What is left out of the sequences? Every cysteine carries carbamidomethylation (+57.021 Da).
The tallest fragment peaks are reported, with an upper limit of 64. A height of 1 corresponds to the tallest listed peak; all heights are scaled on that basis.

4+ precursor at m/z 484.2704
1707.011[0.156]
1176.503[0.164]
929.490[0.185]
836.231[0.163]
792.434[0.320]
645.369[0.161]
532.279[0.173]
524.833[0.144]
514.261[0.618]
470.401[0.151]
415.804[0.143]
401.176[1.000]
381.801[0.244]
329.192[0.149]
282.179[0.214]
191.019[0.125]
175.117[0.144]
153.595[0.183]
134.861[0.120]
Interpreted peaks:
mz,ion
175.117,y1
282.179,internal-PLA
401.176,b3
514.261,b4
532.279,y5
645.369,y6
792.434,y7
929.490,y8
Candidate peptides:
1. REDIPPLALHFIAQSAR (0.90)
Molecular formula: C87H140N26O24; Calculated monoisotopic mass: 1933.0534 Da; Mass error: -0.5 ppm; Matched intensity: 62%; Backbone bonds with an ion: 7 of 16; Precursor neutral mass: 1933.052 Da; Residues whose order the peaks leave open: R1-D3, P5-L9, A13-A16

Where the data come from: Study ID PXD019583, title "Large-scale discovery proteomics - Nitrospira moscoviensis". The sample was prepared from Nitrospira moscoviensis. Conditions of this sample: run type: fraction series; strain: M-1; genome: NZ_CP011801.1; material: cells; medium: NOB mineral salts medium with nitrite; setting: membrane bioreactor, steady state; extract: soluble protein fraction, high pH reversed-phase fractionated; fraction: high pH fraction 7. The proteins underwent trypsin digestion. Spectra were acquired on Q Exactive.